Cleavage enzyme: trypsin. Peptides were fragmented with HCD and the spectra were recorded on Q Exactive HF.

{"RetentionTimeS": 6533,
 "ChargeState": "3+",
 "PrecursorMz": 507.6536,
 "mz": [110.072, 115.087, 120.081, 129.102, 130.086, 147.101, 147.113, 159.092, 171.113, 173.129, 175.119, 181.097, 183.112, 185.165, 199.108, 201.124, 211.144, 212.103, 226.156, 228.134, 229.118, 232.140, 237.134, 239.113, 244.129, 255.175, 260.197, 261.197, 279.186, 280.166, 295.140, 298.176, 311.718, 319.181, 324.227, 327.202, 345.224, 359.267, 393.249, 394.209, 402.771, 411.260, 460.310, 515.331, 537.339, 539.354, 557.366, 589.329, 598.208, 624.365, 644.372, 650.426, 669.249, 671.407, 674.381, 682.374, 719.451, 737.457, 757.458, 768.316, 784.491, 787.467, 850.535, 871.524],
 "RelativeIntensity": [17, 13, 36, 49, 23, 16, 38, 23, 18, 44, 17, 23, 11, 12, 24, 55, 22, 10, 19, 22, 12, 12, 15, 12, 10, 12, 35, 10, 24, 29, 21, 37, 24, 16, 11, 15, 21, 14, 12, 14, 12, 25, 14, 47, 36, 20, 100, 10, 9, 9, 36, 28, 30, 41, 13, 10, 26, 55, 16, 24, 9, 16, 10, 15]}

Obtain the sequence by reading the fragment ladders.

The uncharged mass of the precursor at m/z 507.6536 (3+) is 1519.939 Da.

y series, C-terminal end first, starting from the mass of water plus a proton (19.018):
y1 147.113: +128.095 = K
y2 260.197: +113.084 = L/I
y3 359.267: +99.070 = V
y4 460.310: +101.043 = T
y5 557.366: +97.056 = P
y6 671.407: +114.041 = N
y7 784.491: +113.084 = L/I
y8 871.524: +87.033 = S
Remaining mass between the last y ion and MH+: 649.42 = a gap (residues unknown)

With a proton (1.007) as the starting point, the b ladder from the N-terminus reads:
b2 199.108: +198.101 = maybe P + T; order not shown
b3 327.202: +128.094 = K
b5 537.339: +210.137 = maybe L/I + P; order not shown
b6 650.426: +113.087 = L/I
b7 737.457: +87.031 = S
b8 850.535: +113.078 = L/I

That gives {198.101}K{210.137}LSLNPTVLK; these steps do not settle the rest. Each L may be isoleucine.

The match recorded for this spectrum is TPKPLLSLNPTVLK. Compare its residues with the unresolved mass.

198.101: TP, 198.100 by calculation
210.137: PL, 210.137 by calculation
Whole peptide: calculated 1519.934 Da, measured 1519.939.

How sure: 0.99
Peaks accounted for:
  129.102 y1-H2O
  130.086 y1-NH3
  147.113 y1
  171.113 a2
  181.097 b2-H2O
  199.108 b2
  260.197 y2
  279.186 y5 2+
  280.166 int(PTV-H2O)
  298.176 int(PTV)
  324.227 int(PLL)
  327.202 b3
  359.267 y3
  411.260 int(PLLS)
  460.310 y4
  537.339 b5
  539.354 y5-H2O
  557.366 y5
  650.426 b6
  671.407 y6
  719.451 b7-H2O
  737.457 b7
  784.491 y7
  850.535 b8
  871.524 y8